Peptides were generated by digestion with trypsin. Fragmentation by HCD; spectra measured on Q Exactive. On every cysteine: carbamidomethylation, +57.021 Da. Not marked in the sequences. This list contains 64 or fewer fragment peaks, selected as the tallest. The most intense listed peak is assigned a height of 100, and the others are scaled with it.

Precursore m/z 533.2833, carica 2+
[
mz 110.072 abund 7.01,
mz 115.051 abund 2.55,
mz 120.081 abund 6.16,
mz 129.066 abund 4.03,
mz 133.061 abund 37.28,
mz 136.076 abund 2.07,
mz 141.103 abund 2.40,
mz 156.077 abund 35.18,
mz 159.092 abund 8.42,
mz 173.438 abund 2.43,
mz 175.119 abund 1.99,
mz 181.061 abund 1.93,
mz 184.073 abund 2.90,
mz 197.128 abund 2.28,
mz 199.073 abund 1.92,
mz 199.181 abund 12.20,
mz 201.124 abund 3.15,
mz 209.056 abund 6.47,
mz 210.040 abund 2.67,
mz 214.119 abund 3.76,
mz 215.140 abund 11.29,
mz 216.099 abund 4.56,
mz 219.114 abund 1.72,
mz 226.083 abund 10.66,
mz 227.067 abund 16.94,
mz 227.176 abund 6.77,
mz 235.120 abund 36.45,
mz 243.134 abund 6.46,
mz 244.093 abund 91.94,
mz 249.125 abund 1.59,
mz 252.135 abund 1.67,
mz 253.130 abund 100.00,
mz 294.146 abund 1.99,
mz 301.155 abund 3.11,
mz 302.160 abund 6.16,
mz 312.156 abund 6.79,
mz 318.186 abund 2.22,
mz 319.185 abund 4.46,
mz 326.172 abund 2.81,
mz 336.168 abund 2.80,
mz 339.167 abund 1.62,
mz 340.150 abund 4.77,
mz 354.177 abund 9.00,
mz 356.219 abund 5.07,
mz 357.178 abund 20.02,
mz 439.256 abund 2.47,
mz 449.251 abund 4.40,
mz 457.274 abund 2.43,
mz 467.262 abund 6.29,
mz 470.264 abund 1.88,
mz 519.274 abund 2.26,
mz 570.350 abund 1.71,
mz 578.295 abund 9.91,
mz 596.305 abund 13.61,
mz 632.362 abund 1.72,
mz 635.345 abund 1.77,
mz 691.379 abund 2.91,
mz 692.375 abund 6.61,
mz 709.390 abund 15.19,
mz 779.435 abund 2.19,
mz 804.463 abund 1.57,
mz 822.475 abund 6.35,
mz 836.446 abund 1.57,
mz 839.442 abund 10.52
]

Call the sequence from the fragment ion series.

The precursor has m/z 533.2833 and charge 2+, which gives a neutral mass of 1064.552 Da.

y ladder from the C-terminus, baseline water + proton = 19.018:
y1 156.077: +137.059 = H
y2 253.130: +97.053 = P
y3 354.177: +101.047 = T
y4 467.262: +113.085 = L/I
y5 596.305: +129.043 = E
y6 709.390: +113.085 = L/I
y7 822.475: +113.085 = L/I
Subtracting the last y ion from MH+: 243.08 = a gap consistent with D + Q, or E + N, or G + W

The b-ion series, read from the N-terminus, with a start of 1.007 (one proton):
b2 244.093: +243.086 = a gap consistent with D + Q, or E + N, or G + W
b3 357.178: +113.085 = L/I
b4 470.264: +113.086 = L/I

These steps get as far as [243.086 Da]LLELTPH, leaving the gaps open. L = Leu or Ile.

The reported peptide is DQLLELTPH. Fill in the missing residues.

243.086 = DQ (calculated 243.086)
The whole peptide comes to 1064.550 Da, against 1064.552 measured.

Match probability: 99%
Explained peaks: 110.07 Imm-H, 156.08 y1, 197.13 int(LT-H2O), 199.18 int(LL-CO), 215.14 int(LT), 216.10 a2, 226.08 b2-H2O, 227.07 b2-NH3, 227.18 int(LL), 235.12 y2-H2O, 243.13 int(LE), 244.09 b2, 253.13 y2, 336.17 y3-H2O, 339.17 b3-H2O, 340.15 b3-NH3, 354.18 y3, 356.22 int(LLE), 357.18 b3, 449.25 y4-H2O, 467.26 y4, 470.26 b4, 578.30 y5-H2O, 596.31 y5, 691.38 y6-H2O, 709.39 y6, 804.46 y7-H2O, 822.48 y7